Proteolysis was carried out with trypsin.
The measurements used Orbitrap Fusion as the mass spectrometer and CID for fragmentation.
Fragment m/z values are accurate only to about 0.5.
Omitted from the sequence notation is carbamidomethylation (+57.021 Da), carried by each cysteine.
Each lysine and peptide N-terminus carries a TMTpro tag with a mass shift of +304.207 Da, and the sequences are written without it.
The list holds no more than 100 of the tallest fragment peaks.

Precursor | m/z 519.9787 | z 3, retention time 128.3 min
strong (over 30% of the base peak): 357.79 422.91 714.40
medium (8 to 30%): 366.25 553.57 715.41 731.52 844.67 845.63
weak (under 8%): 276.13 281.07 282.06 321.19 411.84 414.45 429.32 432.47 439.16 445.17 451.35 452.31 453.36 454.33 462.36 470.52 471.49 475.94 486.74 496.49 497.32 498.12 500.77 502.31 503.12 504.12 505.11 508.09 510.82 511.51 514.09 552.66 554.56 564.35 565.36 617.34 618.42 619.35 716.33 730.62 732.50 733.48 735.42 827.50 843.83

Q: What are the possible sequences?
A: LTVLIPPEDTR (0.98)

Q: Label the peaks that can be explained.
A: y2 = 276.13, y6++ = 357.79, b4++ = 366.25, b5++ = 422.91, y5 = 617.34, b3 = 618.42, b3 isotope = 619.35, y6 = 714.40, y6 isotope = 715.41, b4 = 731.52, b4 isotope = 732.50, b5 = 844.67, b5 isotope = 845.63

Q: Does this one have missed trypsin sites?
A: It has none.

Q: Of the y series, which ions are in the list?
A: y2, y5 and y6.